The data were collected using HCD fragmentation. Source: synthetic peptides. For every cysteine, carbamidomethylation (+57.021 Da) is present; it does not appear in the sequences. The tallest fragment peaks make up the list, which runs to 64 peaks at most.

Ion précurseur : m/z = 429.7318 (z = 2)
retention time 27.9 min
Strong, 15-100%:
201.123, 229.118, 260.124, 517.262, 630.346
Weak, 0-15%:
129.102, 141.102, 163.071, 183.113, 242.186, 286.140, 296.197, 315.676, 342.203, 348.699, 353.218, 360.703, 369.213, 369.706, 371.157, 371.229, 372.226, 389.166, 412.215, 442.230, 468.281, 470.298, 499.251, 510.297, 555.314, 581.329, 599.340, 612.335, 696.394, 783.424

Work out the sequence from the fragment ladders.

The neutral mass is 857.449 Da for the 2+ precursor at m/z 429.7318.

With water plus a proton (19.018) as the starting point, the y ladder from the C-terminus reads:
y2 163.071: +144.053 = a gap consistent with G + S
y3 260.124: +97.053 = P
y4 389.166: +129.042 = E
y5 517.262: +128.096 = K
y6 630.346: +113.084 = L/I
Remaining mass between the last y ion and MH+: 228.11 = a gap consistent with D + L/I, or E + V, or M + P

Starting from a proton (1.007), the b series reads from the N-terminus:
b2 229.118: +228.111 = a gap consistent with D + L/I, or E + V, or M + P
b3 342.203: +113.085 = L/I
b4 470.298: +128.095 = K
b5 599.340: +129.042 = E
b6 696.394: +97.054 = P
b7 783.424: +87.030 = S
The whole peptide (MH+ - H2O) lies 57.02 above the last b ion, matching G

Together the steps give {228.111}LKEPSG, with each open stretch written as its mass. Leu and Ile weigh the same, so both are written L.

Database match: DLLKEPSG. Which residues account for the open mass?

DL weighs 228.111, for the gap of 228.111.
The whole peptide comes to 857.449 Da, against 857.449 measured.

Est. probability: 99%
Peak assignments: y2+ = 163.071, a2+ = 201.123, b2+ = 229.118, LK internal = 242.186, y3+ = 260.124, y6++ = 315.676, b3+ = 342.203, b6++ = 348.699, LKE-H2O internal = 353.218, y4-H2O+ = 371.157, LKE internal = 371.229, y4+ = 389.166, KEPS internal = 442.230, LKEP internal = 468.281, b4+ = 470.298, y5-H2O+ = 499.251, y5+ = 517.262, b5-H2O+ = 581.329, b5+ = 599.340, y6-H2O+ = 612.335, y6+ = 630.346, b6+ = 696.394, b7+ = 783.424